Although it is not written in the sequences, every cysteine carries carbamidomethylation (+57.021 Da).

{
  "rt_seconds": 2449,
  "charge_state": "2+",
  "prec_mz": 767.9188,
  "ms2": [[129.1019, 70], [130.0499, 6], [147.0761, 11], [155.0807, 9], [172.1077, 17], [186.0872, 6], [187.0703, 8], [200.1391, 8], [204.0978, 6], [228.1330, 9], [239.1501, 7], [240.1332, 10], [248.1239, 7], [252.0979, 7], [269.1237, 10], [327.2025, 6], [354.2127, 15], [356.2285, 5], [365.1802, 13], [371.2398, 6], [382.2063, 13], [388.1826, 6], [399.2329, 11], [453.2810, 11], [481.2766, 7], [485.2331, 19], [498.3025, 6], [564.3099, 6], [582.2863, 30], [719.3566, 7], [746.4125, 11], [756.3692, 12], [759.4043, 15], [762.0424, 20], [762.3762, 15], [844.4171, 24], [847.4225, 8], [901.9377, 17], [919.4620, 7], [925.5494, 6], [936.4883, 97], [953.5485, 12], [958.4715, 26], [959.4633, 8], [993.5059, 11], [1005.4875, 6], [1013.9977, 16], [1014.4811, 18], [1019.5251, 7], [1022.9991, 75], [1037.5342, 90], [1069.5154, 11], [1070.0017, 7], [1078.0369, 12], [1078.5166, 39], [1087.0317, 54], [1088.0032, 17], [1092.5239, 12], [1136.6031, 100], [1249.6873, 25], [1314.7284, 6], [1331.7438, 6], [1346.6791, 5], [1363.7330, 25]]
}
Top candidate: (carb)-KNIVTPRTPPPSQG (highly likely, 90%)
Matched intensity: 48%
Bonds covered: 9 of 13
Measured neutral mass: 1533.823 Da
Fragment assignments: 172.1077 b1 | 186.0872 y2-H2O | 187.0703 y2-NH3 | 200.1391 int NI-CO | 204.0978 y2 | 228.1330 int NI | 269.1237 b2-NH3 | 327.2025 int NIV | 371.2398 a3 | 382.2063 b3-NH3 | 388.1826 y4 | 399.2329 b3 | 481.2766 b4-NH3 | 485.2331 y5 | 498.3025 b4 | 582.2863 y6 | 759.4043 precursor-NH3 2+ | 919.4620 y9-NH3 | 925.5494 a8 | 936.4883 y9 | 953.5485 b8 | 1019.5251 y10-H2O | 1037.5342 y10 | 1136.6031 y11 | 1249.6873 y12 | 1331.7438 b12 | 1363.7330 y13

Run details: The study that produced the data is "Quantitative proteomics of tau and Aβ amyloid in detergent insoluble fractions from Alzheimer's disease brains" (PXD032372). Source organism: Homo sapiens. Experimental condition: material: frontal cortex; clinical group: Alzheimer's disease. Proteins were cut into peptides with Lys-N. Acquisition details: instrument Orbitrap Eclipse, fragmentation HCD.